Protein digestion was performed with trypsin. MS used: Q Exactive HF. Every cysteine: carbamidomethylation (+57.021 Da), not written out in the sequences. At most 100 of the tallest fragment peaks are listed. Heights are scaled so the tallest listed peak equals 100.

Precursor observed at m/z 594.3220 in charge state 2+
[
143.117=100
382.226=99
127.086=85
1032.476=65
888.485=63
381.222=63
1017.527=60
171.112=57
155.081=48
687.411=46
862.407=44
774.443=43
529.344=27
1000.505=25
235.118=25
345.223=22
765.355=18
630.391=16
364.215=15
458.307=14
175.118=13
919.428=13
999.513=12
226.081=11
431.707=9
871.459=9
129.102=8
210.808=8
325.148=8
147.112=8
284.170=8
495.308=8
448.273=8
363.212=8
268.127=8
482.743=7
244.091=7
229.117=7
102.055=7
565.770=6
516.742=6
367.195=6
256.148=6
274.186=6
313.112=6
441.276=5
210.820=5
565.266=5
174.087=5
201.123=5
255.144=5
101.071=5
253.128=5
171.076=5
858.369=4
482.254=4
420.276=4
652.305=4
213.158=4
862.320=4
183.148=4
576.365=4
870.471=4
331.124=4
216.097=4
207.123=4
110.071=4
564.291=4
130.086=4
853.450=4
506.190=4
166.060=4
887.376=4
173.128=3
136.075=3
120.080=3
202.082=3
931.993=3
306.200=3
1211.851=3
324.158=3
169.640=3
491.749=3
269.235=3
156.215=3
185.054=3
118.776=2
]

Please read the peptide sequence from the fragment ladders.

The neutral mass of the precursor (m/z 594.3220, 2+) is 1186.629 Da.

y series, reading in from the C-terminus, initial value water plus a proton (19.018):
y1 175.118: +156.100 = R
y2 274.186: +99.068 = V
y3 345.223: +71.037 = A
y4 458.307: +113.084 = L/I
y5 529.344: +71.037 = A
y6 630.391: +101.047 = T
y7 687.411: +57.020 = G
y8 774.443: +87.032 = S
y9 888.485: +114.042 = N
y10 1017.527: +129.042 = E
Beyond the last y ion, up to the whole peptide (MH+): 170.11 = a gap, perhaps A + V, or G + L/I

Result: [170.11 Da]ENSGTALAVR, incomplete where a mass is shown. L stands for leucine or isoleucine, which have the same mass.

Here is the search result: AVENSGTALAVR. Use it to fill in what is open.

170.11: AV, 170.106 by calculation
Whole peptide: calculated 1186.631 Da, measured 1186.629.

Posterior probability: 0.99
Peak labels: 143.117: a2 | 888.485: y9 | 1017.527: y10 | 171.112: b2 | 687.411: y7 | 774.443: y8 | 529.344: y5 | 1000.505: y10-NH3 | 345.223: y3 | 630.391: y6 | 458.307: y4 | 175.118: y1 | 999.513: y10-H2O | 226.081: int EN-H2O | 871.459: y9-NH3 | 244.091: int EN | 229.117: int VE | 102.055: imm E | 274.186: y2 | 313.112: int ENS-H2O | 441.276: y4-NH3 | 174.087: int NS-CO | 201.123: int VE-CO | 870.471: y9-H2O | 331.124: int ENS | 216.097: int EN-CO | 202.082: int NS